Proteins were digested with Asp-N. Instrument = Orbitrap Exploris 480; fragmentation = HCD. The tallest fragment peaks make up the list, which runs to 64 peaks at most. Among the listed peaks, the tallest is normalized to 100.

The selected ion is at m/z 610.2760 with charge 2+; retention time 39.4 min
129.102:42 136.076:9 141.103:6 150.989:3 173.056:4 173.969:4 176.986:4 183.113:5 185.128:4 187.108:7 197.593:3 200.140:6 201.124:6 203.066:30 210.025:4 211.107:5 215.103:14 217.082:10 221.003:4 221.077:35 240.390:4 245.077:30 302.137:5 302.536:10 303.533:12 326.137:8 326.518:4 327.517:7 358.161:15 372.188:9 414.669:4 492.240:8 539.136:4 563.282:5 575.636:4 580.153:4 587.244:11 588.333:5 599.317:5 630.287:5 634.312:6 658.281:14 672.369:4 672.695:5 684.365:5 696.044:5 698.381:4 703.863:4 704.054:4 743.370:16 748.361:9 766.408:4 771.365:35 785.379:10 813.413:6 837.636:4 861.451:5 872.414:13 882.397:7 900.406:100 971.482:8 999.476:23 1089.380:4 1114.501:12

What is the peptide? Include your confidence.
DGEERAIEVDS
How sure: 99%

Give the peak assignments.
173.056,b2
185.128,int AI
187.108,int VD-CO
203.066,y2-H2O
215.103,int VD
221.077,y2
302.137,y3-H2O
587.244,b5
630.287,a6
658.281,b6
743.370,a7
771.365,b7
872.414,a8
882.397,b8-H2O
900.406,b8
971.482,a9
999.476,b9
1114.501,b10

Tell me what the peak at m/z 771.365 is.
Assignment for m/z 771.365: b7, i.e. the first 7 residues (DGEERAI), charge 1+.